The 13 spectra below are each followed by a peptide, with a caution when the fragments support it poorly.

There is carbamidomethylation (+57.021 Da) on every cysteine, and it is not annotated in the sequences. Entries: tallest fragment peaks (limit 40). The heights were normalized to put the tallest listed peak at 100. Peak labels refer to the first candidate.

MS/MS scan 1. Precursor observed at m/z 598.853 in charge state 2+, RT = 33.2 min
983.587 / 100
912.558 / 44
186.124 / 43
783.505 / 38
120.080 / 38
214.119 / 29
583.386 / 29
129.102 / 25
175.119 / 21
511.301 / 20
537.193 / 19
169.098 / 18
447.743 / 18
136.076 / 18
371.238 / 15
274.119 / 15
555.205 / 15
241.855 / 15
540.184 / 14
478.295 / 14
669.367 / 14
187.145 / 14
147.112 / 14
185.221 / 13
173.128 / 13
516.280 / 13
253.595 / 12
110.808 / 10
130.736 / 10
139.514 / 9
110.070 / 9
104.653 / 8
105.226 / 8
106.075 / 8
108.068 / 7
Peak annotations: y1 +R at 175.119; y3 +PV at 371.238; y5 +IV at 583.386; y7 +SL at 783.505; y8 +E at 912.558; y9 +A at 983.587; b2 +NV at 214.119; a2 at 186.124
Candidates: {"NVAESLIVPVR": "99%"}
Modified residues: none; Bond coverage: 6 of 10; Source protein: E3 ubiquitin-protein ligase UBR5 (UBR5, O95071)

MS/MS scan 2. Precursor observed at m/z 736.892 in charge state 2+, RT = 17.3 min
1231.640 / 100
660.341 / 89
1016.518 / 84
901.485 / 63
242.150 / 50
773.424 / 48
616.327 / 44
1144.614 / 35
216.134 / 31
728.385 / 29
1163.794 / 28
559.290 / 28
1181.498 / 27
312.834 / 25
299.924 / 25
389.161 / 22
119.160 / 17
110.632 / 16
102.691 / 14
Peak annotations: y6 at 559.290; y7 +T at 660.341; y8 +I at 773.424; y9 +Q at 901.485; y10 +D at 1016.518; y11 +K at 1144.614; y12 +S at 1231.640; y12²⁺ at 616.327; b2 +LQ at 242.150; prec-NH3²⁺ at 728.385; int SK at 216.134
Candidates: {"LQSKDQITAGNAAR": "99%"}
Modified residues: none; Bond coverage: 7 of 13; Source protein: Bifunctional phosphoribosylaminoimidazole carboxylase/phosphoribosylaminoimidazole succinocarboxamide synthetase (PAICS, P22234)

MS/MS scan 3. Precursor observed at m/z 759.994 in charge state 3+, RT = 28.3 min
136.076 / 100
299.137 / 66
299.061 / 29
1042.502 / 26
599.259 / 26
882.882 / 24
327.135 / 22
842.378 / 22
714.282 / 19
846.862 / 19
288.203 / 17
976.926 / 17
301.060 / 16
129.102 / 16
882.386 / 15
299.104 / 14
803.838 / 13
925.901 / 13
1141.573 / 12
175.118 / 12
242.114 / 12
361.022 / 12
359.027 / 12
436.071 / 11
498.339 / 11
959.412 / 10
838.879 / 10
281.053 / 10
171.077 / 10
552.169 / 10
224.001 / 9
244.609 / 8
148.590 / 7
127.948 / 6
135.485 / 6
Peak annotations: y1 +R at 175.118; y4 +YCT at 599.259; y5 +D at 714.282; y6 +K at 842.378; y8 +SL at 1042.502; y9 +V at 1141.573; y14²⁺ at 846.862; y15²⁺ +A at 882.386; y16²⁺ +S at 925.901; b2 +YY at 327.135; a2 at 299.137; immonium Y at 136.076; y15²⁺ 13C at 882.882
Candidates: {"YYTSASGDEM(+31.99)VSLKDYCTR": "80%"}

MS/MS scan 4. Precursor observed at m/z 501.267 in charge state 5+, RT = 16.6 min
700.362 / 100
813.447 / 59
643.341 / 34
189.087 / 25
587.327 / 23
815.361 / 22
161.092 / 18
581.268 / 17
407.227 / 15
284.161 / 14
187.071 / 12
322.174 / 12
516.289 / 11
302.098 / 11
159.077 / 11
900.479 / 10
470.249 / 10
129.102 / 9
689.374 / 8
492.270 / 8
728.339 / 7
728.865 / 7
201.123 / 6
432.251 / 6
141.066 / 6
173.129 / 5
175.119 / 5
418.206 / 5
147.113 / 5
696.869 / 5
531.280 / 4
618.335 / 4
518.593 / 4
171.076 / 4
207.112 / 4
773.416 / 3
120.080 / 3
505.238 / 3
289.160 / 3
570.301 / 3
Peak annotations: y1 +K at 147.113; y6 at 643.341; y6²⁺ at 322.174; y7 +G at 700.362; y8 +L at 813.447; y8²⁺ at 407.227; y9 +S at 900.479; y1-H2O at 129.102; int TS-CO at 161.092; int TS-H2O at 171.076; int SL-CO at 173.129; int TS at 189.087; int SL at 201.123
Candidates: {"SHIM(+15.99)AAKAVANTMRTSLGPNGLDK selected as M+3": "55%", "SHIMAAKAVANTM(+15.99)RTSLGPNGLDK selected as M+3": "30%"}
The site of the modification is ambiguous.
Source protein: T-complex protein 1 subunit epsilon (CCT5, P48643)

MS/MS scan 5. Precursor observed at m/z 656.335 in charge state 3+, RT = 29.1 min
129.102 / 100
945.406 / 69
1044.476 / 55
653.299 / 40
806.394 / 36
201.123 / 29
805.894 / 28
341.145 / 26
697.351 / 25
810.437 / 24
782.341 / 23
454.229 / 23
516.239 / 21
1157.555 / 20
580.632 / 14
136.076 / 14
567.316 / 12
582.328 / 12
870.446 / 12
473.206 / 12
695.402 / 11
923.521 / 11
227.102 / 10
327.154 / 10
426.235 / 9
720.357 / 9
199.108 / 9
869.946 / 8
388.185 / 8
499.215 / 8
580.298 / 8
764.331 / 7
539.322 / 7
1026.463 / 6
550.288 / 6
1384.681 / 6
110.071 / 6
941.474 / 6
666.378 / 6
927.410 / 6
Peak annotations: y4 at 388.185; y5 +Q at 516.239; y6 +H at 653.299; y6²⁺ at 327.154; y7 +E at 782.341; y8 +Y at 945.406; y8²⁺ at 473.206; y9 +V at 1044.476; y10 +L at 1157.555; y12 +NL at 1384.681; y14²⁺ +PE at 805.894; y15²⁺ +K at 869.946; y15³⁺ at 580.298; b6 at 697.351; b7 +L at 810.437; b8 +L at 923.521; y1-H2O at 129.102; y5-NH3 at 499.215; y7-H2O at 764.331; y9-H2O at 1026.463; a2 at 201.123; int PE-CO at 199.108; int PE at 227.102; int PEN at 341.145; int PENL at 454.229; int PENLL at 567.316; int PENLLV at 666.378; immonium H at 110.071; immonium Y at 136.076; y15³⁺ 13C at 580.632; y14²⁺ 13C at 806.394; y15²⁺ 13C at 870.446
Candidates: {"DIKPENLLVYEHQD(-18.01)GSK": "55%", "DIKPENLLVYEHQDGS(-18.01)K": "35%"}
The site of the modification is ambiguous.
Source protein: Serine/threonine-protein kinase DCLK1 (DCLK1, O15075)

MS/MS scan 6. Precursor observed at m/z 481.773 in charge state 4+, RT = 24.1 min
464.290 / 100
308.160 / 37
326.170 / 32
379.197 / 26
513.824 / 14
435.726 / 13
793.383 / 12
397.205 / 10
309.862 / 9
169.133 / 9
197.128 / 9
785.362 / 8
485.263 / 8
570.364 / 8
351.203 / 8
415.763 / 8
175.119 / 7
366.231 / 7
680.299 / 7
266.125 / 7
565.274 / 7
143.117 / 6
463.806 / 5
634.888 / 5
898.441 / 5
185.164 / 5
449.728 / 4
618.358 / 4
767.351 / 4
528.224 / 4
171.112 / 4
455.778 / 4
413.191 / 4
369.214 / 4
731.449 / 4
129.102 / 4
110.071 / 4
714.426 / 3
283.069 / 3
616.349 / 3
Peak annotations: y5 at 618.358; y6 +L at 731.449; y6²⁺ at 366.231; y7²⁺ +V at 415.763; y8²⁺ +P at 464.290; y8³⁺ at 309.862; y9²⁺ +V at 513.824; y10²⁺ +I at 570.364; y11²⁺ +E at 634.888; b3 +AGH at 266.125; b4 +F at 413.191; b5 +D at 528.224; b7 +KE at 785.362; b8 +I at 898.441; b8²⁺ at 449.728; y1-H2O at 129.102; y6-NH3 at 714.426; y8-NH3²⁺ at 455.778; b7-H2O at 767.351; int VP-CO at 169.133; int VP at 197.128; immonium H at 110.071
Candidates: {"AGHFDKEIVPVLVS(+27.99)TRK": "55%", "AGHFDKEIVPVLVST(+27.99)RK": "30%"}
The site of the modification is ambiguous.
Source protein: Acetyl-CoA acetyltransferase, cytosolic (ACAT2, Q9BWD1)

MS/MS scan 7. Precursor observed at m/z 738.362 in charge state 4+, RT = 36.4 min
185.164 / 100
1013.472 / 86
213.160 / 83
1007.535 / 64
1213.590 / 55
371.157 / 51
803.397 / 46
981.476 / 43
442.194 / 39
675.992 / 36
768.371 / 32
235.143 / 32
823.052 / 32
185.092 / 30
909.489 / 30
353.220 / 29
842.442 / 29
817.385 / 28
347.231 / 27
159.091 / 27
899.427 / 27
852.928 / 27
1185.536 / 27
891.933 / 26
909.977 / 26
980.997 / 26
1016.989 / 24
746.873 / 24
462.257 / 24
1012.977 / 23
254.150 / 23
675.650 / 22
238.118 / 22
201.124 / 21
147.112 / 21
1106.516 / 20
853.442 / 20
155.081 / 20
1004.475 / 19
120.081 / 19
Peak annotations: y1 +K at 147.112; y3 +SL at 347.231; y4 +N(+0.98) at 462.257; y15²⁺ at 899.427; y17²⁺ +PM at 1013.472; y17³⁺ at 675.992; y19²⁺ +DA at 1106.516; y21²⁺ +SA at 1185.536; y22³⁺ +P at 823.052; b2 +VI at 213.160; y14-NH3²⁺ at 817.385; y17-CH4SO²⁺ at 981.476; y17-H2O²⁺ at 1004.475; a2 at 185.164; int PS at 185.092; int IS at 201.124; int PSAD at 371.157; int PSADA at 442.194; immonium F at 120.081
Candidates: {"VIISAPSADAPMFVM(+15.99)GVNHEKYDN(+0.98)SLK": "65%", "VIISAPSADAPM(+15.99)FVMGVNHEKYDN(+0.98)SLK": "20%"}
The site of the modification is ambiguous.
Source protein: Glyceraldehyde-3-phosphate dehydrogenase (GAPDH, P04406)

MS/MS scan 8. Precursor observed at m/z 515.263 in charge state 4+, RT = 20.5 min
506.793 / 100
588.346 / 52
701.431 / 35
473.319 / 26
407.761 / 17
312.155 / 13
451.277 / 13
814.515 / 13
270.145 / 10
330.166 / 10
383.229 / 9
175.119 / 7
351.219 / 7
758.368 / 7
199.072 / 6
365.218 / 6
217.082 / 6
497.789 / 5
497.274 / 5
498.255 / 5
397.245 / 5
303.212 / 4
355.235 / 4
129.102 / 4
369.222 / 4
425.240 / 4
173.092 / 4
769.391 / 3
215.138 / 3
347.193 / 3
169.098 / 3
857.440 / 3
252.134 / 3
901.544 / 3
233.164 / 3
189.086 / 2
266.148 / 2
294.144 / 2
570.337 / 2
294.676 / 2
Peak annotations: y1 +R at 175.119; y2 +K at 303.212; y4 +GI at 473.319; y5 +D at 588.346; y5²⁺ at 294.676; y6 +I at 701.431; y6²⁺ at 351.219; y7 +L at 814.515; y7²⁺ at 407.761; y8 +S at 901.544; y8²⁺ at 451.277; y5-H2O at 570.337; y9-H2O²⁺ at 506.793; int ES-CO at 189.086; int ES-H2O at 199.072; int ES at 217.082; int ESL-H2O at 312.155; int ESL at 330.166
Candidates: {"FDNLYGCRESLIDGIKR selected as M+2": "90%"}
Modified residues: only the fixed ones; Bond coverage: 7 of 16; Source protein: Adenosylhomocysteinase (AHCY, P23526)

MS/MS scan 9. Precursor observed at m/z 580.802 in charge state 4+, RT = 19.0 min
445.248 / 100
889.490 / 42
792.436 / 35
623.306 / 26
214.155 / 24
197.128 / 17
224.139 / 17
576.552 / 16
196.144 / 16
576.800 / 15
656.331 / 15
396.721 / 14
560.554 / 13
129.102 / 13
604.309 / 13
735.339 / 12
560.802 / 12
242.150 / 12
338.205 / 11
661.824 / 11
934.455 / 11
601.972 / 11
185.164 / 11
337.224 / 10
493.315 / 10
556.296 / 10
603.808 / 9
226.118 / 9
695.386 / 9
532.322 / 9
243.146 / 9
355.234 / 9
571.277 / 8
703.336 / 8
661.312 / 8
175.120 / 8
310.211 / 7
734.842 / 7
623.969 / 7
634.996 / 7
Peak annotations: y1 +R at 175.120; y4 +SQK(+14.02) at 532.322; y5 +Y at 695.386; y6 +P at 792.436; y6²⁺ at 396.721; y7 +P at 889.490; y7²⁺ at 445.248; y10²⁺ +STE at 603.808; y12²⁺ +M(+15.99)D at 734.842; b2 +QL at 242.150; b3 +I at 355.234; b2-H2O at 224.139; b3-H2O at 337.224; b3-NH3 at 338.205; b5-H2O at 493.315; a2 at 214.155; prec-NH3⁴⁺ at 576.552; int NK at 243.146; prec-NH3⁴⁺ 13C at 576.800; y10²⁺ 13C at 604.309; y12²⁺ 13C at 735.339
Candidates: {"QLIVGVNKM(+15.99)DSTEPPYSQK(+14.02)R": "85%"}
Modified residues: oxidation on M9 and methylation on K19; Bond coverage: 9 of 19

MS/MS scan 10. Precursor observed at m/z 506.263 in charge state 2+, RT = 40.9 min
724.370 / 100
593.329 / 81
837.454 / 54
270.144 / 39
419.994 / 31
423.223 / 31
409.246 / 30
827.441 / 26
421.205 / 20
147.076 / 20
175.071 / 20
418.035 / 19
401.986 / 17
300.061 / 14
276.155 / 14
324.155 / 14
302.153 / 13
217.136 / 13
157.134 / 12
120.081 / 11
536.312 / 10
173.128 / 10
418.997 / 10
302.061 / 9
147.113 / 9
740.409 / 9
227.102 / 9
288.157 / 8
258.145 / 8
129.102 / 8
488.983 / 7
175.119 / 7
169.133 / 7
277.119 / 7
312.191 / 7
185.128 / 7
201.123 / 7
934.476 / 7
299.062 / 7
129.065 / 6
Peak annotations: y1 +K at 147.113; y2 +E at 276.155; y3 +F at 423.223; y4 +L at 536.312; y5 +G at 593.329; y6 +M at 724.370; y7 +L at 837.454; b2 +SS at 175.071; b3 +L at 288.157; y1-H2O at 129.102; y2-H2O at 258.145; b3-H2O at 270.144; a2 at 147.076; int SL-CO at 173.128; int SL at 201.123; int FE at 277.119; int LMG at 302.153; immonium F at 120.081
Candidates: {"SSLMGLFEK": "99%"}
Modified residues: none; Bond coverage: 7 of 8; Source protein: Rab GDP dissociation inhibitor beta (GDI2, P50395)

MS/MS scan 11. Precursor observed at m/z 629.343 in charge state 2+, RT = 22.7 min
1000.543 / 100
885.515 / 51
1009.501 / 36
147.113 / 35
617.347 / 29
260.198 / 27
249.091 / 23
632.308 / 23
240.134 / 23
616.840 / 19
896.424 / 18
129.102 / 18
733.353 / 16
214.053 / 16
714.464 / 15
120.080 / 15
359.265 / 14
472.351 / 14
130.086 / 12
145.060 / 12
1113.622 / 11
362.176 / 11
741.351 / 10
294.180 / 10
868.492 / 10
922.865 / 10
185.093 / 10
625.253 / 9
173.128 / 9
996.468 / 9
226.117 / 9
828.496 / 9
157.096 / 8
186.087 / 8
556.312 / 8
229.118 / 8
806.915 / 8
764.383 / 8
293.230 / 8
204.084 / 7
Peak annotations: y1 +K at 147.113; y2 +I at 260.198; y3 +V at 359.265; y4 +L at 472.351; y6 +NQ at 714.464; y7 +N at 828.496; y8 +G at 885.515; y9 +D at 1000.543; y10 +I at 1113.622; b2 +GS at 145.060; y1-H2O at 129.102; y1-NH3 at 130.086; y8-NH3 at 868.492; b3-H2O at 240.134; int ID at 229.118
Candidates: {"GSIDGNNQLVIK": "99%"}
Modified residues: none; Bond coverage: 9 of 11; Source protein: Eukaryotic translation initiation factor 2 subunit 2 (EIF2S2, P20042)

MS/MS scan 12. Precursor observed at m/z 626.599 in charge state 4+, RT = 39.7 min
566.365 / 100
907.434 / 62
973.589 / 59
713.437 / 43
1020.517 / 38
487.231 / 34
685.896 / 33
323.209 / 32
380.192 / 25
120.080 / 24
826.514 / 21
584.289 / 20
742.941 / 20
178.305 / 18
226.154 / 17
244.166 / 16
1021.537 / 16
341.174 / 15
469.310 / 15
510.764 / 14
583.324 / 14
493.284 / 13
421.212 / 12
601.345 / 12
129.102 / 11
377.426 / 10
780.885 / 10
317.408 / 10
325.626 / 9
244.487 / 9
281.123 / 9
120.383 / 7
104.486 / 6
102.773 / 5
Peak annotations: y2 +PK at 244.166; y4 +PK at 469.310; y5 +P at 566.365; y6 +F at 713.437; y7 +I at 826.514; y8 +F at 973.589; y13²⁺ at 685.896; b2 +KP at 226.154; b4 +TC at 487.231; b5 +P at 584.289; b6²⁺ +P at 341.174; b8 +PE at 907.434; b9 +L at 1020.517; b9²⁺ at 510.764; y1-H2O at 129.102; int PPK at 323.209; immonium F at 120.080
Candidates: {"KPTCPPPELLGGPSVFIFPPKPK": "99%"}
Modified residues: only the fixed ones; Bond coverage: 13 of 22

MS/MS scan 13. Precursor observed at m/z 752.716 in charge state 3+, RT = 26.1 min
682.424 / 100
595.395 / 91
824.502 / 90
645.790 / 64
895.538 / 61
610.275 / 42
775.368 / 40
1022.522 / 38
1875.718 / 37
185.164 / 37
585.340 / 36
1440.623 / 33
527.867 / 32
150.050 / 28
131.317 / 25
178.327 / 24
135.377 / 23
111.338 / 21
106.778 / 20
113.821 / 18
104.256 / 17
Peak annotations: y5 at 595.395; y6 +S at 682.424; y8 +AA at 824.502; y9 +A at 895.538; b13²⁺ at 610.275; b14²⁺ +A at 645.790
Candidates: {"ASDPQHPAASEGAAAAAASPPLLR": "90%"}
Modified residues: none; Bond coverage: 6 of 23; Source protein: Synaptic vesicle membrane protein VAT-1 homolog (VAT1, Q99536)

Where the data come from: The sample comes from Homo sapiens. Experimental condition: strain: HEK293T; material: cell lysate immunoprecipitate; genotype: Flag-DCLK1 overexpression; extract: co-immunoprecipitation. Digestion of the proteins employed trypsin. Fragmentation was carried out by HCD, with Q Exactive Plus as the instrument.